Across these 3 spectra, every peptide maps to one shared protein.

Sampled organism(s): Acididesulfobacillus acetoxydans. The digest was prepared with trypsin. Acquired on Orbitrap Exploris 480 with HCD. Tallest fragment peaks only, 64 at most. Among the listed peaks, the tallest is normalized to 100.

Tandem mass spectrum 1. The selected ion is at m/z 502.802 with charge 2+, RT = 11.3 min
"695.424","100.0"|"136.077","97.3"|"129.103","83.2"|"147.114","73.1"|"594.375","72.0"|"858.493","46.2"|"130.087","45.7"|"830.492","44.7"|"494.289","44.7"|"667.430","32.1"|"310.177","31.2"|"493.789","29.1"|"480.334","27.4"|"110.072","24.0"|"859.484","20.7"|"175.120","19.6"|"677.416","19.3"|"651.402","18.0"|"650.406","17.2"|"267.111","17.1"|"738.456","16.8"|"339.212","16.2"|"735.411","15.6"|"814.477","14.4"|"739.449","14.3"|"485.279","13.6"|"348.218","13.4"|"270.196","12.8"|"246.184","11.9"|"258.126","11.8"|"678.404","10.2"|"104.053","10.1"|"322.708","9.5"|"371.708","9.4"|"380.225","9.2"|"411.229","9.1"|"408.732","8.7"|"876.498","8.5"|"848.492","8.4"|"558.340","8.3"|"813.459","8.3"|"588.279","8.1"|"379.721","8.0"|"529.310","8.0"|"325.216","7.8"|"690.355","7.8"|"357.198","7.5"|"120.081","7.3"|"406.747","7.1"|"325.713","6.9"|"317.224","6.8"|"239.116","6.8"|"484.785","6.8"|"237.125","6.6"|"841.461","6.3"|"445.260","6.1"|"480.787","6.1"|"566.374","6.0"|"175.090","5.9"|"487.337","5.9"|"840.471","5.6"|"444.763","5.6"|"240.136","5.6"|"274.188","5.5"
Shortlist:
1) RLPLNTYK, 0.99
Peak labels:
"695.424","100.0" "b6+"|"136.077","97.3" "imm Y"|"129.103","83.2" "y1-H2O+"|"147.114","73.1" "y1+"|"594.375","72.0" "b5+"|"858.493","46.2" "b7+"|"130.087","45.7" "y1-NH3+"|"830.492","44.7" "y7-H2O+"|"494.289","44.7" "p-NH3++"|"667.430","32.1" "a6+"|"310.177","31.2" "y2+"|"493.789","29.1" "p-H2O++"|"480.334","27.4" "b4+"|"110.072","24.0" "unassigned"|"859.484","20.7" "unassigned"|"175.120","19.6" "unassigned"|"677.416","19.3" "b6-H2O+"|"651.402","18.0" "unassigned"|"650.406","17.2" "unassigned"|"267.111","17.1" "unassigned"|"738.456","16.8" "unassigned"|"339.212","16.2" "b6-H2O++"|"735.411","15.6" "y6+"|"814.477","14.4" "unassigned"|"739.449","14.3" "unassigned"|"485.279","13.6" "unassigned"|"348.218","13.4" "b6++"|"270.196","12.8" "b2+"|"246.184","11.9" "unassigned"|"258.126","11.8" "unassigned"|"678.404","10.2" "b6-NH3+"|"104.053","10.1" "unassigned"|"322.708","9.5" "unassigned"|"371.708","9.4" "unassigned"|"380.225","9.2" "unassigned"|"411.229","9.1" "y3+"|"408.732","8.7" "unassigned"|"876.498","8.5" "unassigned"|"848.492","8.4" "y7+"|"558.340","8.3" "unassigned"|"813.459","8.3" "unassigned"|"588.279","8.1" "unassigned"|"379.721","8.0" "unassigned"|"529.310","8.0" "unassigned"|"325.216","7.8" "unassigned"|"690.355","7.8" "unassigned"|"357.198","7.5" "unassigned"|"120.081","7.3" "unassigned"|"406.747","7.1" "unassigned"|"325.713","6.9" "unassigned"|"317.224","6.8" "unassigned"|"239.116","6.8" "unassigned"|"484.785","6.8" "unassigned"|"237.125","6.6" "unassigned"|"841.461","6.3" "b7-NH3+"|"445.260","6.1" "unassigned"|"480.787","6.1" "unassigned"|"566.374","6.0" "unassigned"|"175.090","5.9" "unassigned"|"487.337","5.9" "unassigned"|"840.471","5.6" "b7-H2O+"|"444.763","5.6" "unassigned"|"240.136","5.6" "unassigned"|"274.188","5.5" "unassigned"

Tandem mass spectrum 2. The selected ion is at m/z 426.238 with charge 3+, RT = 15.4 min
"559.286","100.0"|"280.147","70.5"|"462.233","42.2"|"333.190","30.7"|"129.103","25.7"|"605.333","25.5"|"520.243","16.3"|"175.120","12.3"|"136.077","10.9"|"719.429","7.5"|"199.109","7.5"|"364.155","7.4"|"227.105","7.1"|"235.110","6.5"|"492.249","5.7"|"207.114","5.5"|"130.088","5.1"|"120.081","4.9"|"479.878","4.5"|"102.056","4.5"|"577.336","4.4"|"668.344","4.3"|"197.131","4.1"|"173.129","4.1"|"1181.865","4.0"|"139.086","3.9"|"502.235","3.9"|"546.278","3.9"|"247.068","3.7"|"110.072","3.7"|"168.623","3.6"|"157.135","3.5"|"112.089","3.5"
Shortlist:
1) LKAYEIPEASR, 0.99
Peak labels:
"559.286","100.0" "y5+"|"280.147","70.5" "y5++"|"462.233","42.2" "y4+"|"333.190","30.7" "y3+"|"129.103","25.7" "unassigned"|"605.333","25.5" "b5+"|"520.243","16.3" "unassigned"|"175.120","12.3" "y1+"|"136.077","10.9" "imm Y"|"719.429","7.5" "unassigned"|"199.109","7.5" "int(PE-CO)"|"364.155","7.4" "int(AYE)"|"227.105","7.1" "int(PE)"|"235.110","6.5" "int(AY)"|"492.249","5.7" "int(KAYE)"|"207.114","5.5" "int(AY-CO)"|"130.088","5.1" "unassigned"|"120.081","4.9" "unassigned"|"479.878","4.5" "unassigned"|"102.056","4.5" "imm E"|"577.336","4.4" "a5+"|"668.344","4.3" "unassigned"|"197.131","4.1" "unassigned"|"173.129","4.1" "unassigned"|"1181.865","4.0" "unassigned"|"139.086","3.9" "unassigned"|"502.235","3.9" "unassigned"|"546.278","3.9" "unassigned"|"247.068","3.7" "unassigned"|"110.072","3.7" "unassigned"|"168.623","3.6" "unassigned"|"157.135","3.5" "unassigned"|"112.089","3.5" "imm R-NH3"

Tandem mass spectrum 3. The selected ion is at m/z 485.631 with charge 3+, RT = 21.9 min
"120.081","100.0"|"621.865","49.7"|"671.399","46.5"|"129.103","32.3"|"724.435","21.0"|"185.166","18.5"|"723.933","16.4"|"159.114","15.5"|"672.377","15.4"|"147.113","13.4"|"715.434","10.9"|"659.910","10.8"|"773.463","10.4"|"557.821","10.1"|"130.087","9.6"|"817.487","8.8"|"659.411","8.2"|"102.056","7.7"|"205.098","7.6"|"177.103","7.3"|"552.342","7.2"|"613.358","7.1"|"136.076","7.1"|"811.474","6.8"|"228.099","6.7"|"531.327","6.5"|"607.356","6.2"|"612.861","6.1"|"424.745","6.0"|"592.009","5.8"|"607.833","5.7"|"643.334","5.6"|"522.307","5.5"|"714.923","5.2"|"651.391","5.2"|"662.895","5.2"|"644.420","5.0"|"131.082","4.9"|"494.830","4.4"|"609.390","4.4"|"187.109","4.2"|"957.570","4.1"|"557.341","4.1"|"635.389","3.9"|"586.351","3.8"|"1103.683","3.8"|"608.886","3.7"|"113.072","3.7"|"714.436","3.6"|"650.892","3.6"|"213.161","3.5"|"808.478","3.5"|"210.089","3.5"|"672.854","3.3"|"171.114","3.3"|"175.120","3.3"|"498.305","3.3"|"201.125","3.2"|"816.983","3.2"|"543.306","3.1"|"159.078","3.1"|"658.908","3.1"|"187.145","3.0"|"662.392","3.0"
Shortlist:
1) LVERIAELVREK, 0.99
Peak labels:
"120.081","100.0" "unassigned"|"621.865","49.7" "y10++"|"671.399","46.5" "y11++"|"129.103","32.3" "y1-H2O+"|"724.435","21.0" "unassigned"|"185.166","18.5" "a2+"|"723.933","16.4" "unassigned"|"159.114","15.5" "unassigned"|"672.377","15.4" "unassigned"|"147.113","13.4" "y1+"|"715.434","10.9" "unassigned"|"659.910","10.8" "unassigned"|"773.463","10.4" "y6+"|"557.821","10.1" "unassigned"|"130.087","9.6" "y1-NH3+"|"817.487","8.8" "unassigned"|"659.411","8.2" "unassigned"|"102.056","7.7" "imm E"|"205.098","7.6" "unassigned"|"177.103","7.3" "unassigned"|"552.342","7.2" "unassigned"|"613.358","7.1" "y10-NH3++"|"136.076","7.1" "unassigned"|"811.474","6.8" "b7+"|"228.099","6.7" "unassigned"|"531.327","6.5" "y4+"|"607.356","6.2" "unassigned"|"612.861","6.1" "y10-H2O++"|"424.745","6.0" "unassigned"|"592.009","5.8" "unassigned"|"607.833","5.7" "unassigned"|"643.334","5.6" "unassigned"|"522.307","5.5" "unassigned"|"714.923","5.2" "unassigned"|"651.391","5.2" "unassigned"|"662.895","5.2" "y11-NH3++"|"644.420","5.0" "y5+"|"131.082","4.9" "unassigned"|"494.830","4.4" "unassigned"|"609.390","4.4" "unassigned"|"187.109","4.2" "unassigned"|"957.570","4.1" "y8+"|"557.341","4.1" "y9++"|"635.389","3.9" "unassigned"|"586.351","3.8" "unassigned"|"1103.683","3.8" "unassigned"|"608.886","3.7" "unassigned"|"113.072","3.7" "unassigned"|"714.436","3.6" "unassigned"|"650.892","3.6" "unassigned"|"213.161","3.5" "b2+"|"808.478","3.5" "unassigned"|"210.089","3.5" "unassigned"|"672.854","3.3" "unassigned"|"171.114","3.3" "unassigned"|"175.120","3.3" "unassigned"|"498.305","3.3" "b4+"|"201.125","3.2" "unassigned"|"816.983","3.2" "unassigned"|"543.306","3.1" "unassigned"|"159.078","3.1" "unassigned"|"658.908","3.1" "unassigned"|"187.145","3.0" "unassigned"|"662.392","3.0" "y11-H2O++"

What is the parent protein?
DNA gyrase subunit A (gyrA, A0A8S0Y1R4).

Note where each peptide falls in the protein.
LVERIAELVREK (275-286), RLPLNTYK (519-526), LKAYEIPEASR (570-580).

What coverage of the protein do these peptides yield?
Residue count: 31 covered of 831 total (4%).